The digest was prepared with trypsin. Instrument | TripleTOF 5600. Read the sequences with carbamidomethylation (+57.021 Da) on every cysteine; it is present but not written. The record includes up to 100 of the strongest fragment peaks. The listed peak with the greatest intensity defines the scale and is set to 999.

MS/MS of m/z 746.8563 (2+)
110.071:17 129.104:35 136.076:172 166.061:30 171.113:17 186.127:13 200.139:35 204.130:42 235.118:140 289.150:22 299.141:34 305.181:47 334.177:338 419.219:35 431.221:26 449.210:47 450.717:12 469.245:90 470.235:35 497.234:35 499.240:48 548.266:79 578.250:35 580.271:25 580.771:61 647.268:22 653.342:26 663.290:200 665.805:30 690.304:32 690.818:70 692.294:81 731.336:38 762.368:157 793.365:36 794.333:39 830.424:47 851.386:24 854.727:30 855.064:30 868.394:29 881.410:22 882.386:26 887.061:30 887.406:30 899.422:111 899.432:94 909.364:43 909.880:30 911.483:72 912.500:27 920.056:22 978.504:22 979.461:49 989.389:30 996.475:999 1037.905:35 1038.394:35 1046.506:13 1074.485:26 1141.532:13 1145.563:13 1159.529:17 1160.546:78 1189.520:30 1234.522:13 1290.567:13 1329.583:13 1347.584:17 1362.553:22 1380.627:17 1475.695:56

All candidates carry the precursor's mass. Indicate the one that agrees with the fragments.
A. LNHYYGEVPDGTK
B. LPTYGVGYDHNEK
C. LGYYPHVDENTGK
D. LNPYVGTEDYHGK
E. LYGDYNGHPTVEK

It is C, LGYYPHVDENTGK.

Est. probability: 99%
Identified fragments: y3 +TGK = 305.181; y4 +N = 419.219; y5 +E = 548.266; y6 +D = 663.290; y7 +V = 762.368; y8 +H = 899.422; y9 +P = 996.475; y10 +Y = 1159.529; y10^2 = 580.271; y12^2 +GY = 690.304; b2 +LG = 171.113; b3 +Y = 334.177; b4 +Y = 497.234; b7 +PHV = 830.424; b9 +DE = 1074.485; y1-H2O = 129.104; y8-H2O = 881.410; y8-NH3 = 882.386; y9-NH3 = 979.461; y10-H2O = 1141.532; b12-NH3 = 1329.583; a4 = 469.245; PH internal = 235.118; PHVD internal = 449.210; PHVDEN internal = 692.294; Imm-H = 110.071; Imm-Y = 136.076